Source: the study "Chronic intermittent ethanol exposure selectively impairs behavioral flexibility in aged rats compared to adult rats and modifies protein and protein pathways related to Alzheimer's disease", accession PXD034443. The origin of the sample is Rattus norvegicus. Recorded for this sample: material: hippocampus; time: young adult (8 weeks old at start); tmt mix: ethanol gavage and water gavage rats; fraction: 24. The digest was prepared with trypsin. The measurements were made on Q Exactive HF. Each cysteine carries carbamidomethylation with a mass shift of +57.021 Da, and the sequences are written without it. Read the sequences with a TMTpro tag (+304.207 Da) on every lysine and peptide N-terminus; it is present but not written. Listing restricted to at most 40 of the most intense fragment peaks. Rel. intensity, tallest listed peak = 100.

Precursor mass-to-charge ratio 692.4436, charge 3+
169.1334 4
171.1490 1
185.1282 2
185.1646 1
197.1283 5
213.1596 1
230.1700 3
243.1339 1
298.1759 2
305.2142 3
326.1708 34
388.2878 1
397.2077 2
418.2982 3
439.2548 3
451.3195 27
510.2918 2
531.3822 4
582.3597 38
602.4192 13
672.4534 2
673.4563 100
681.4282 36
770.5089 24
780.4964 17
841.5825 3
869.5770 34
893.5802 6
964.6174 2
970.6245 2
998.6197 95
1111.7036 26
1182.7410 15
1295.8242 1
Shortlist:
#1 ILAAPVELALVVMK - 0.99
Calculated monoisotopic mass: 2074.3085 Da
Mass error: +0.2 ppm
Share of listed intensity explained: 98%
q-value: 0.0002
Fragment ions:
* 673.4563 = b4
* 998.6197 = b7
* 582.3597 = y2
* 681.4282 = y3
* 326.1708 = internal-PVE
* 869.5770 = b6
* 451.3195 = y1
* 1111.7036 = b8
* 770.5089 = b5
* 780.4964 = y4
* 1182.7410 = b9
* 602.4192 = b3
* 893.5802 = y5
* 197.1283 = internal-PV
* 169.1334 = internal-PV-CO
* 531.3822 = b2
* 418.2982 = b1
* 439.2548 = internal-PVEL
* 841.5825 = a6
* 305.2142 = whole tag
* 397.2077 = internal-APVE
* 510.2918 = internal-PVELA
* 964.6174 = y6
* 970.6245 = a7
* 185.1282 = internal-LA
* 243.1339 = internal-EL
* 1295.8242 = b10
* 185.1646 = internal-LV-CO
* 213.1596 = internal-LV